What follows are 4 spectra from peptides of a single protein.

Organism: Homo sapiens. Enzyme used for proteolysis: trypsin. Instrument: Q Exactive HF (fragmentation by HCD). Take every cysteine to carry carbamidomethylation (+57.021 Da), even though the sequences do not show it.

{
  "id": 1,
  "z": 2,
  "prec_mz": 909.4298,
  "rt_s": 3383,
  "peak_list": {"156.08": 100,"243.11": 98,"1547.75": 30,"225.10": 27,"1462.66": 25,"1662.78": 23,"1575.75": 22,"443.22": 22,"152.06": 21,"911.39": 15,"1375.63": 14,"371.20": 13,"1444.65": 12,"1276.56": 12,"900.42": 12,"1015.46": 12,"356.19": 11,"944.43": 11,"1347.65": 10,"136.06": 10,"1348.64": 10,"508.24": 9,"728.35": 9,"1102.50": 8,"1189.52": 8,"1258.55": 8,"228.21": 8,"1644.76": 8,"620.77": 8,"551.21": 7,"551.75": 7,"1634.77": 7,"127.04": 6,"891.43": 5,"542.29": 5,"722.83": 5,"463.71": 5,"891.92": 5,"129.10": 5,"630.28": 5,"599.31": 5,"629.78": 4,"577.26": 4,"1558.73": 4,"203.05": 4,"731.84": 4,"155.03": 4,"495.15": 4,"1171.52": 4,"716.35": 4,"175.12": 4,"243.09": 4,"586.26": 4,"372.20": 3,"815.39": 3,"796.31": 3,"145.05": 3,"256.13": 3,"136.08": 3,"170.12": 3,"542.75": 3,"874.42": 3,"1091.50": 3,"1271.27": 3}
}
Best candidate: RVDVEESEASSSVSISH
ID confidence: confident
Marked peaks:
* 156.08 = y1
* 243.11 = y2
* 1547.75 = a15
* 225.10 = y2-H2O
* 1462.66 = b14
* 1662.78 = b16
* 1575.75 = b15
* 443.22 = y4
* 1375.63 = b13
* 371.20 = b3
* 1444.65 = b14-H2O
* 1276.56 = b12
* 900.42 = precursor-H2O^2
* 1015.46 = b9
* 356.19 = y3
* 944.43 = b8
* 508.24 = b9^2
* 728.35 = b6
* 1102.50 = b10
* 1189.52 = b11
* 1258.55 = b12-H2O
* 1644.76 = b16-H2O
* 551.75 = b10^2
* 1634.77 = a16
* 542.29 = y5
* 722.83 = b14-H2O^2
* 463.71 = b8-H2O^2
* 630.28 = b12-NH3^2
* 599.31 = b5
* 629.78 = b12-H2O^2
* 1558.73 = b15-NH3
* 731.84 = b14^2
* 1171.52 = b11-H2O
* 716.35 = y7
* 586.26 = b11-H2O^2
* 815.39 = b7
* 542.75 = b10-H2O^2
* 874.42 = y9

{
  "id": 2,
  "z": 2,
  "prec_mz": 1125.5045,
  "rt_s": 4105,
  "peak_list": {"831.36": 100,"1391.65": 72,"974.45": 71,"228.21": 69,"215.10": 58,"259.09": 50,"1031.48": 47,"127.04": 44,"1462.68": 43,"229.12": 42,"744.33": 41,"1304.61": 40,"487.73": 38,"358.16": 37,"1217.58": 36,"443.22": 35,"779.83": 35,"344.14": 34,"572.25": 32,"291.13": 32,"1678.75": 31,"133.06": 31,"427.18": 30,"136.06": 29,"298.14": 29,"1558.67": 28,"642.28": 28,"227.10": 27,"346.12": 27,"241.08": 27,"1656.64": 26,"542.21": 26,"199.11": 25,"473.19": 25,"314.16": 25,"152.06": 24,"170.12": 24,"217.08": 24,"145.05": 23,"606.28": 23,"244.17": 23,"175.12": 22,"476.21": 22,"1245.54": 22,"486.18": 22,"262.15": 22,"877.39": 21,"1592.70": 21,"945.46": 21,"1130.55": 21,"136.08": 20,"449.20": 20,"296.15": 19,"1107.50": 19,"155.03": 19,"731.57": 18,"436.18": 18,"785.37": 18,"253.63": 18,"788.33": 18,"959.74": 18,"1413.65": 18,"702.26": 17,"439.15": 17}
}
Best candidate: VDVEESEASSSVSISHSASATGN
ID confidence: confident
Marked peaks:
* 831.36 = y9
* 1391.65 = y15
* 215.10 = b2
* 1031.48 = y11
* 1462.68 = y16
* 744.33 = y8
* 1304.61 = y14
* 358.16 = internal VEE
* 1217.58 = y13
* 443.22 = b4
* 344.14 = internal DVE
* 572.25 = b5
* 291.13 = y3
* 1678.75 = y18
* 133.06 = y1
* 346.12 = internal EES
* 473.19 = internal DVEE
* 1130.55 = y12
* 449.20 = y5
* 788.33 = b7

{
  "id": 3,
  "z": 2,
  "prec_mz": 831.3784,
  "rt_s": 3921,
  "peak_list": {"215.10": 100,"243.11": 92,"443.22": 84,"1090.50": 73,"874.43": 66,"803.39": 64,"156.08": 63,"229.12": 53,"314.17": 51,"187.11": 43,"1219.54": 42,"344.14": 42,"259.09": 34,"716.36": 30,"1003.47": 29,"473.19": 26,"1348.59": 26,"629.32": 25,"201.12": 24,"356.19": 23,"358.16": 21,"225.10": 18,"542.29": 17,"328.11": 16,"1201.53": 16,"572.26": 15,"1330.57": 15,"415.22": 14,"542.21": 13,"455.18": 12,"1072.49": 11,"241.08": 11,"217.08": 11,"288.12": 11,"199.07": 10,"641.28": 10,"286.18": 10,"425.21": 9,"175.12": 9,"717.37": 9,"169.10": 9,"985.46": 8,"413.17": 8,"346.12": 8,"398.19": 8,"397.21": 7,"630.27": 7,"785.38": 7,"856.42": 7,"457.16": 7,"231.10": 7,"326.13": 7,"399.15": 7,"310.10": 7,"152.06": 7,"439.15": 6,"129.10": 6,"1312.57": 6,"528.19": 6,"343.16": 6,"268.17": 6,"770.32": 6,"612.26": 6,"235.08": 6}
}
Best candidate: VDVEESEASSSVSISH
ID confidence: confident
Marked peaks:
* 215.10 = b2
* 243.11 = y2
* 443.22 = y4
* 1090.50 = y11
* 874.43 = y9
* 803.39 = y8
* 156.08 = y1
* 229.12 = internal VE
* 314.17 = b3
* 187.11 = a2
* 344.14 = internal DVE
* 259.09 = internal EE
* 716.36 = y7
* 1003.47 = y10
* 473.19 = internal DVEE
* 1348.59 = y13
* 629.32 = y6
* 201.12 = internal SI
* 356.19 = y3
* 358.16 = internal VEE
* 225.10 = y2-H2O
* 542.29 = y5
* 328.11 = internal EES-H2O
* 1201.53 = b12-H2O
* 572.26 = b5
* 1330.57 = y13-H2O
* 1072.49 = y11-H2O
* 241.08 = internal EE-H2O
* 217.08 = internal ES
* 288.12 = internal SEA
* 199.07 = internal ES-H2O
* 641.28 = b6-H2O
* 286.18 = a3
* 425.21 = b4-H2O
* 985.46 = y10-H2O
* 346.12 = internal EES
* 785.38 = y8-H2O
* 856.42 = y9-H2O
* 231.10 = internal EE-CO
* 326.13 = internal DVE-H2O
* 770.32 = b7-H2O

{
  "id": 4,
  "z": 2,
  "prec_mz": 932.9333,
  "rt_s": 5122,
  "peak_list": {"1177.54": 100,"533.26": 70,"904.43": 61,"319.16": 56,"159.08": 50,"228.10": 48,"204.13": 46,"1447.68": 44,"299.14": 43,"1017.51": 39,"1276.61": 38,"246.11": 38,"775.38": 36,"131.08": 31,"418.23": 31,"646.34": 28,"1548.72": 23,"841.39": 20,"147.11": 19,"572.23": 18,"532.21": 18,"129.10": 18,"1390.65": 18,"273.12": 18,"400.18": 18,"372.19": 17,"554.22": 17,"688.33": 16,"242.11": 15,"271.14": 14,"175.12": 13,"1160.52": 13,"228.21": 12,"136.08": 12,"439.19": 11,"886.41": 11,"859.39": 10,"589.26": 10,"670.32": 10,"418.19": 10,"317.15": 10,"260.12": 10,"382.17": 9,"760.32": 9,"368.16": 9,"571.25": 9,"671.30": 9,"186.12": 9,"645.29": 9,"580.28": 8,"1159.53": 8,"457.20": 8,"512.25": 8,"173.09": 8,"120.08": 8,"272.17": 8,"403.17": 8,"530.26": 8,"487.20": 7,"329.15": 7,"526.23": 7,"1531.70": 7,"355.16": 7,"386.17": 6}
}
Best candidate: SASATGNVCIEEIDVDGK
ID confidence: confident
Marked peaks:
* 1177.54 = y10
* 533.26 = y5
* 904.43 = y8
* 319.16 = y3
* 159.08 = b2
* 228.10 = b3-H2O
* 204.13 = y2
* 1447.68 = y13
* 299.14 = b4-H2O
* 1017.51 = y9
* 1276.61 = y11
* 246.11 = b3
* 775.38 = y7
* 131.08 = a2
* 418.23 = y4
* 646.34 = y6
* 1548.72 = y14
* 147.11 = y1
* 572.23 = b7-NH3
* 532.21 = internal CIEE
* 129.10 = y1-H2O
* 1390.65 = y12
* 273.12 = internal TGN
* 400.18 = b5-H2O
* 372.19 = internal TGNV
* 688.33 = b8
* 242.11 = internal SAT-H2O
* 271.14 = internal GNV
* 1160.52 = y10-NH3
* 886.41 = y8-H2O
* 589.26 = b7
* 670.32 = b8-H2O
* 418.19 = b5
* 317.15 = b4
* 260.12 = internal SAT
* 571.25 = b7-H2O
* 671.30 = b8-NH3
* 186.12 = y2-H2O
* 1159.53 = y10-H2O
* 457.20 = b6-H2O
* 173.09 = internal AT
* 403.17 = internal CIE
* 487.20 = internal EEID
* 1531.70 = y14-NH3

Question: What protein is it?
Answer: Lamin-B1 (LMNB1, P20700).

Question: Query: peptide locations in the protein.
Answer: RVDVEESEASSSVSISH (418-434), VDVEESEASSSVSISH (419-434), VDVEESEASSSVSISHSASATGN (419-441), SASATGNVCIEEIDVDGK (435-452).

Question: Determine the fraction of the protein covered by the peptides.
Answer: The sequence coverage is 35 of 586 residues, equal to 6%.